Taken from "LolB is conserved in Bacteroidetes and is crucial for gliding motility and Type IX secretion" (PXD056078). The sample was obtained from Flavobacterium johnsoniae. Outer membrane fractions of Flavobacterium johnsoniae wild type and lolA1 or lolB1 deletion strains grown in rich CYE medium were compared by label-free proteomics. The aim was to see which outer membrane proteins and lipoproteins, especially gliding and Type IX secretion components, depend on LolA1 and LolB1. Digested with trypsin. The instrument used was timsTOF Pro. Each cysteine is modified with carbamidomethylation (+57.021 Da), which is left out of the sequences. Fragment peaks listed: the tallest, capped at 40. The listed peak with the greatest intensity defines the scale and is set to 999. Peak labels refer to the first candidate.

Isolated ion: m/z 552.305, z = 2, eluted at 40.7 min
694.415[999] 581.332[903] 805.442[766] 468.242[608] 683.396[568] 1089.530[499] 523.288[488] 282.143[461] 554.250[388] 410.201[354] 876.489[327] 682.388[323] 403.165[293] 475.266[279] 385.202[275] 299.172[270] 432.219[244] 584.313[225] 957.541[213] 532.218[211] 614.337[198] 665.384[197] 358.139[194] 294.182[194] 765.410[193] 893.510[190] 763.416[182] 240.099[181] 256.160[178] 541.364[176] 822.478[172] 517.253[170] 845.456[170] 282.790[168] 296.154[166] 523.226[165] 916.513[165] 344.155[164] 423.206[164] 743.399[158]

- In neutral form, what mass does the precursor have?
  Using (m/z − 1.00728) × 2, the mass is 1102.595 Da.

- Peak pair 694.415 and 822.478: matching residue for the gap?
  They sit 128.063 apart, and that matches glutamine (Q) (residue mass 128.059).

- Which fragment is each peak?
  468.242 = y4; 581.332 = y5 +I; 694.415 = y6 +I; 822.478 = y7 +Q; 893.510 = y8 +A; 282.143 = b3 +[-17.0265]-QVA; 410.201 = b4 +Q; 523.288 = b5 +I; 805.442 = y7-NH3; 876.489 = y8-NH3; 299.172 = internal VAQ

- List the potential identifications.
  [-17.0265]-QVAQIITYGK
Probability correct: 99%
Alternatives: none found

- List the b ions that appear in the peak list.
  b3, b4 and b5.

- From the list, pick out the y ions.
  y4, y5, y6, y7 and y8.

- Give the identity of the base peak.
  m/z 694.415 represents y6, namely the last 6 residues (IITYGK), charge 1+.